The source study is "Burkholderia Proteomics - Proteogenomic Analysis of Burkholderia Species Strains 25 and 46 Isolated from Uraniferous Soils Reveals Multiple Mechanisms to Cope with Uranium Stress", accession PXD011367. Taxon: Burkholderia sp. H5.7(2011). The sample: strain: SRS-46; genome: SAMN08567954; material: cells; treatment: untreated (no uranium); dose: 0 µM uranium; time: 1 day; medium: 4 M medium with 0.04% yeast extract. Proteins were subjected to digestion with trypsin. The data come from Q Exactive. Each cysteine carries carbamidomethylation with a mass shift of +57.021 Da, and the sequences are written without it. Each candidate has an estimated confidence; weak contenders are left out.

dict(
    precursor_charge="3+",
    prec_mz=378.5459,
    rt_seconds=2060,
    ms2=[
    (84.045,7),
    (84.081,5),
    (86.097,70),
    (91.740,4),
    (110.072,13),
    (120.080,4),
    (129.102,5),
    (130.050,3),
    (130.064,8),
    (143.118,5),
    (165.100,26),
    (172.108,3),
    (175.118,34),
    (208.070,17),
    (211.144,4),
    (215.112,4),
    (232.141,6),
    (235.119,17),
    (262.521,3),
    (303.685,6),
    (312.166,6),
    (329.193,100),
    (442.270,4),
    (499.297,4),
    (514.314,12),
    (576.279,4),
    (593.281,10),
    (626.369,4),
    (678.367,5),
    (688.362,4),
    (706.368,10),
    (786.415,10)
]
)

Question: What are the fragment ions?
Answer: y1+ (175.118) | y2+ (232.141) | y3+ (329.193) | y3++ (165.100) | y5+ (499.297) | y7+ (786.415) | b2+ (211.144) | b6+ (706.368) | y2-NH3+ (215.112) | y3-NH3+ (312.166) | b6-H2O+ (688.362) | a6+ (678.367) | internal PH (235.119) | internal PHWTA (593.281) | imm. L/I (86.097) | imm. H (110.072)

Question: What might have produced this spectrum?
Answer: LPHWTAVPGR
Match confidence: 99%

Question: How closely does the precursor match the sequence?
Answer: The mass error is +1.5 ppm, as the calculated m/z is 378.5453.

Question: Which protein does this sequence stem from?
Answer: Putative pterin-4-alpha-carbinolamine dehydratase (WK67_03740, A0AAU8USB6, Burkholderia ubonensis), residues 17 to 26 (other genes whose proteins hold it: 4).

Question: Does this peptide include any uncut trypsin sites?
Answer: There are none.

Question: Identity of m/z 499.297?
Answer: Ion: y5+. m/z: 499.297. Corresponds to the last 5 residues (AVPGR), charge 1+.